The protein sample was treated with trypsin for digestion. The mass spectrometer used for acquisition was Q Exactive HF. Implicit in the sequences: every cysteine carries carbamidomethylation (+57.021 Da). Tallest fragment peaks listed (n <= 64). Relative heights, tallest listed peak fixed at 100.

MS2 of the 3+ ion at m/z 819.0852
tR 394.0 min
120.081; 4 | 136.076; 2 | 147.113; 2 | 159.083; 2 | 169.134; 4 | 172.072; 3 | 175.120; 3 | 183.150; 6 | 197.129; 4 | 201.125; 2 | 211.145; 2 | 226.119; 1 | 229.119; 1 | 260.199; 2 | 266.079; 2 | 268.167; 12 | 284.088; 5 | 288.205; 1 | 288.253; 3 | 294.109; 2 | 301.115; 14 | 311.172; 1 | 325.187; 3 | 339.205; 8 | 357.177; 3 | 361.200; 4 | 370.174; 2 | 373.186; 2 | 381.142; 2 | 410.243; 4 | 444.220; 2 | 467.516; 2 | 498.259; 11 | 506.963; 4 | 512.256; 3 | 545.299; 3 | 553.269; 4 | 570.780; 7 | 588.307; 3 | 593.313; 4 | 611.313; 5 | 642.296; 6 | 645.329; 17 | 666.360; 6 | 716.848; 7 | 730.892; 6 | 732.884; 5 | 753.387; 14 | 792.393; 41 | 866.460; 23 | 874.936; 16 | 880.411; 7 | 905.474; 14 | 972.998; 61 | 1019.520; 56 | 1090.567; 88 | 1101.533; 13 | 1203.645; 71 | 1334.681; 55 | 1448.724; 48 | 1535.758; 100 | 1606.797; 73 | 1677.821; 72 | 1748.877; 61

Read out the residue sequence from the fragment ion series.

The precursor ion (m/z 819.0852, charge 3+) has a neutral mass of 2454.234 Da.

y ladder as read from the C-terminus, with water plus a proton (19.018) as the base:
y1 175.120: +156.102 = R
y2 361.200: +186.080 = W
y3 498.259: +137.059 = H
y4 645.329: +147.070 = F
y5 792.393: +147.064 = F
y6 905.474: +113.081 = L/I
y7 1019.520: +114.046 = N
y8 1090.567: +71.047 = A
y9 1203.645: +113.078 = L/I
y10 1334.681: +131.036 = M
y11 1448.724: +114.043 = N
y12 1535.758: +87.034 = S
y13 1606.797: +71.039 = A
y14 1677.821: +71.024 = A
y15 1748.877: +71.056 = A
Interval from the last y ion to the full peptide (MH+): 706.36 = an open gap

b ions, from the N-terminus, starting at a proton (1.007):
b2 172.072: +171.065 = maybe G + N; order not shown
b3 301.115: +129.043 = E

Given the precursor mass, the b ion at 301.115 and the y ion at 1748.877 break bonds that are 406.26 apart: an open gap

From these steps alone: [171.065 Da]E[406.26 Da]AAASNMLANLFFHWR. Any L could be I.

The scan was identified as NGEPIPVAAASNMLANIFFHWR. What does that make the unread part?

NG weighs 171.064, for the gap of 171.065.
PIPV weighs 406.258, for the gap of 406.26.
Whole peptide: calculated 2454.227 Da, measured 2454.234.

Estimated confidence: 0.99
Explained peaks: y1 (175.120) | y2 (361.200) | y3 (498.259) | y4 (645.329) | y5 (792.393) | y6 (905.474) | y7 (1019.520) | y8 (1090.567) | y9 (1203.645) | y10 (1334.681) | y11 (1448.724) | y12 (1535.758) | y13 (1606.797) | y14 (1677.821) | y15 (1748.877) | y15²⁺ (874.936) | y17²⁺ (972.998) | b2 (172.072) | b3 (301.115) | b3-NH3 (284.088) | b4-NH3 (381.142) | internal PV-CO (169.134) | internal PI-CO (183.150) | internal PV (197.129) | internal PI (211.145) | internal PVA (268.167) | internal PVAA (339.205) | internal PVAAA (410.243) | imm(F) (120.081)